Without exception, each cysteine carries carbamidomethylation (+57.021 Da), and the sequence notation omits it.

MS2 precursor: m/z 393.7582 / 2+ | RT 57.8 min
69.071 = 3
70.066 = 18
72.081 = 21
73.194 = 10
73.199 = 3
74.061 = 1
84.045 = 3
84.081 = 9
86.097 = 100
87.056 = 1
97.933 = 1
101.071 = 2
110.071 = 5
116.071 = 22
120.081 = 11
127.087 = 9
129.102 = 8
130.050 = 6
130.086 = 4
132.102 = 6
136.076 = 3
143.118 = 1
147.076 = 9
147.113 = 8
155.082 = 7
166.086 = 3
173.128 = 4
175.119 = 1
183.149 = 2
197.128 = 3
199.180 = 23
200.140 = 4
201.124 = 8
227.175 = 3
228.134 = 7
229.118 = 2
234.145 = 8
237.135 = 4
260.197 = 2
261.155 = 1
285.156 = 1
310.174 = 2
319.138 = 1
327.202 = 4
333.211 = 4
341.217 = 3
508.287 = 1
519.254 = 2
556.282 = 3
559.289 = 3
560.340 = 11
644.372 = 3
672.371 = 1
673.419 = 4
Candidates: {"IINLVSK": "moderate, 70%", "IITPKSK": "very low, 5%", "IIDGKLK": "very low, 5%"}
More than one peptide fits the precursor and some of the fragments.
Explained peaks (top candidate): imm. L/I at 86.097 | a2 at 199.180 | imm. V at 72.081 | y5 at 560.340 | imm. K-NH3 at 84.081 | y1-H2O at 129.102 | y1 at 147.113 | y2 at 234.145 | int. IN at 228.134 | int. IN-CO at 200.140 | y3 at 333.211 | y1-NH3 at 130.086 | y6 at 673.419 | int. NLV at 327.202 | b3 at 341.217 | b2 at 227.175 | imm. N at 87.056

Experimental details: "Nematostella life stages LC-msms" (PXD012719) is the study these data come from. The sample is from Nematostella vectensis. Protein cleavage by trypsin. Mass spectrometer: Q Exactive. Fragmentation method: HCD.